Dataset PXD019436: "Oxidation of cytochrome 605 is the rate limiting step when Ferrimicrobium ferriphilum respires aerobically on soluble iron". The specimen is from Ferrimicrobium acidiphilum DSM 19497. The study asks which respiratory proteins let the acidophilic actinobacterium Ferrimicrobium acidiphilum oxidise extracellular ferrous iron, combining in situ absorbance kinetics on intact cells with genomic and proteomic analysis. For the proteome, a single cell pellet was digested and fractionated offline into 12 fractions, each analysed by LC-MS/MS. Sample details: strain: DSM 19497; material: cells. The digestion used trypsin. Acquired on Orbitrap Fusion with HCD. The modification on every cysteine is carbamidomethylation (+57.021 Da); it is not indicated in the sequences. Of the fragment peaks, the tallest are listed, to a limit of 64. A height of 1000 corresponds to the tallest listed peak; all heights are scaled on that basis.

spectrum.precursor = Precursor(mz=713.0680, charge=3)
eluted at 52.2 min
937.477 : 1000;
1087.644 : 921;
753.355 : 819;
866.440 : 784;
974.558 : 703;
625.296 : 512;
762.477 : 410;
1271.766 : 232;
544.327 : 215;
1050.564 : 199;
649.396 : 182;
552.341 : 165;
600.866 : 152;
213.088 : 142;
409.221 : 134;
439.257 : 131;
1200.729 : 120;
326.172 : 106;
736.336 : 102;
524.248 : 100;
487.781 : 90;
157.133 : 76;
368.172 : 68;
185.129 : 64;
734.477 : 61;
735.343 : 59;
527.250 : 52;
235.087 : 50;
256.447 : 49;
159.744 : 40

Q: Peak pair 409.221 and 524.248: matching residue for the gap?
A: The gap equals 115.027 and corresponds to aspartate (D), which has a residue mass of 115.027.

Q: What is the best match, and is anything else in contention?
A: LPQ[Deamidated]VLPLPDLIAIQTDSFR - strong

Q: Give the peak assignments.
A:
- int IA-CO, 157.133
- int IA, 185.129
- int PD, 213.088
- int PQ[Deamidated]V, 326.172
- y6-H2O²⁺, 368.172
- y3, 409.221
- b4, 439.257
- y4, 524.248
- b5, 552.341
- y5, 625.296
- b6, 649.396
- y6-H2O, 735.343
- y6-NH3, 736.336
- y6, 753.355
- b7, 762.477
- y7, 866.440
- y8, 937.477
- b9, 974.558
- y9, 1050.564
- b10, 1087.644
- b11, 1200.729
- b12, 1271.766